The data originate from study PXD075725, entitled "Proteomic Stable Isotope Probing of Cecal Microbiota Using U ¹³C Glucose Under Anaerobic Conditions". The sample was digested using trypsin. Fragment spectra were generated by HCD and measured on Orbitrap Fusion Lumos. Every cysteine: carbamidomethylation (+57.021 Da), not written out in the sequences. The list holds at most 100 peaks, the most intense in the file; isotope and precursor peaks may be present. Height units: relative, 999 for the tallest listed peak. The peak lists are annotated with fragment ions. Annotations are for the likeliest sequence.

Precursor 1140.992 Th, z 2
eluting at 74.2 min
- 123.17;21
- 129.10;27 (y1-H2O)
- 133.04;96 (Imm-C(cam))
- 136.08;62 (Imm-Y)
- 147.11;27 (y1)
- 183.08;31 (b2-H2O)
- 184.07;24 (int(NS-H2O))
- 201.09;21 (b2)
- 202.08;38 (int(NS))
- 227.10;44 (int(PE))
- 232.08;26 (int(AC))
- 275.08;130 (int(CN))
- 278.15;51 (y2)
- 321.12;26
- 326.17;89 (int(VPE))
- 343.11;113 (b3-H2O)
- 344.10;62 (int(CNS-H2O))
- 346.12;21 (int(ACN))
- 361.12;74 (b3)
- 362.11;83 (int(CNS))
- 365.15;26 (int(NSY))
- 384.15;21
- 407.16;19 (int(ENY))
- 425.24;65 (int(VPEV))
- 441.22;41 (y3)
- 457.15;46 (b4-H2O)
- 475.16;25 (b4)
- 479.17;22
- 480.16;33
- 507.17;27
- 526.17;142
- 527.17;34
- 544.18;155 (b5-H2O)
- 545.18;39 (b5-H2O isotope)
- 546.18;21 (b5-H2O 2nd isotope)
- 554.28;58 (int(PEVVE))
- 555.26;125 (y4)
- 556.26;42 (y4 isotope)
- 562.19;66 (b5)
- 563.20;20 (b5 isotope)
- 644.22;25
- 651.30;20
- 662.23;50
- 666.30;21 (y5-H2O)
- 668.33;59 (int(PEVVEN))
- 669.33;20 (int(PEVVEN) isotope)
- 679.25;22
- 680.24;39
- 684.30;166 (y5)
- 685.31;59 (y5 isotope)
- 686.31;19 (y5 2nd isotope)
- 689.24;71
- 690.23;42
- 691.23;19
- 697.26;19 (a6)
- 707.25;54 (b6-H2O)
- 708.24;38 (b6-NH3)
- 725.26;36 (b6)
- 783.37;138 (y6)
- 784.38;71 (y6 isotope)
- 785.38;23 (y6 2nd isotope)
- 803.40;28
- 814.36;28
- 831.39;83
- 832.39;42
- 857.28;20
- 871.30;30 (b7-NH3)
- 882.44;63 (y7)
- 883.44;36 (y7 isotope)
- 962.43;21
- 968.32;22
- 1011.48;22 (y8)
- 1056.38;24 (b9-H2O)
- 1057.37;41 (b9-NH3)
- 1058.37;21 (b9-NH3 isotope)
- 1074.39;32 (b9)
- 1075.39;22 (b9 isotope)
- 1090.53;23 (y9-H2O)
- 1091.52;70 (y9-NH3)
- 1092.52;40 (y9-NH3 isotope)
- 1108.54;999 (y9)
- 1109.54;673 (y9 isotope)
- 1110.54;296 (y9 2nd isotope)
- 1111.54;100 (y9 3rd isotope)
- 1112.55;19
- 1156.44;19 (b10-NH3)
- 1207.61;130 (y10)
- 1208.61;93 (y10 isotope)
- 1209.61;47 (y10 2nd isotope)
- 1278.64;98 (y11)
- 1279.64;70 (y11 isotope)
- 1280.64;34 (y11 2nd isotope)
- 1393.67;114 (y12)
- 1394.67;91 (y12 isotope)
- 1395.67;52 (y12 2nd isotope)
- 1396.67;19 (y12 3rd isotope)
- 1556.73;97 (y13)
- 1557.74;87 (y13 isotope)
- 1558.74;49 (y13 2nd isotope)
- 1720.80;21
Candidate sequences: {"EACNSYYDAVPEVVENYMK": 0.99}
Calculated mass: 2279.9715 Da; Share of listed intensity explained: 87%; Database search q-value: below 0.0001; Order not fixed by the main ion series: E1-A2